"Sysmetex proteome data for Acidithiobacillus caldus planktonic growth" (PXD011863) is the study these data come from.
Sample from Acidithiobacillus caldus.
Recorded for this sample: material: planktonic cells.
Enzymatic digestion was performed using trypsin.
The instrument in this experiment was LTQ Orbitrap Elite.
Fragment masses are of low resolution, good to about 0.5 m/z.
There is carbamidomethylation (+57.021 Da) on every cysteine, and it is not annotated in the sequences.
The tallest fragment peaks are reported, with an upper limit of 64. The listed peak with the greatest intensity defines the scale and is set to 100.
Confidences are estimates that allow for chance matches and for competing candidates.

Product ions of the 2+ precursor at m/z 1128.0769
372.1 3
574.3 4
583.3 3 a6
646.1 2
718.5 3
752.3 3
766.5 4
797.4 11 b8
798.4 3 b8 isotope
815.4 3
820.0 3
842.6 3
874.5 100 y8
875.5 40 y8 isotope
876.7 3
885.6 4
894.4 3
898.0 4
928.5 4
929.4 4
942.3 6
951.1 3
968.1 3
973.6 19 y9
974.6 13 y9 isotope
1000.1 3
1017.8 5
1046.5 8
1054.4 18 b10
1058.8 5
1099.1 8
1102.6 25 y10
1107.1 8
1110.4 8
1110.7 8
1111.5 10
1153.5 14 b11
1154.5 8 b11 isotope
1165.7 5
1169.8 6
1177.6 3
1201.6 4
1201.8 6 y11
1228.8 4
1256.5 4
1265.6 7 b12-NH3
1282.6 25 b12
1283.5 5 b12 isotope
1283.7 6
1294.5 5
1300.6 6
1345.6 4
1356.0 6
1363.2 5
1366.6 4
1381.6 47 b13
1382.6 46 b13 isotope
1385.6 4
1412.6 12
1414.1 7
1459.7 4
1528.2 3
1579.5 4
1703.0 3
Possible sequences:
1) (-17.03)-QLSELGGEQEVEVPEAFLLGK (0.90)
Chemical formula: C101H159N23O35; Explained intensity: 63%; Observed mass: 2254.139 Da; Order not shown by the fragments: Q1-E8, Q9-E10, P14-K21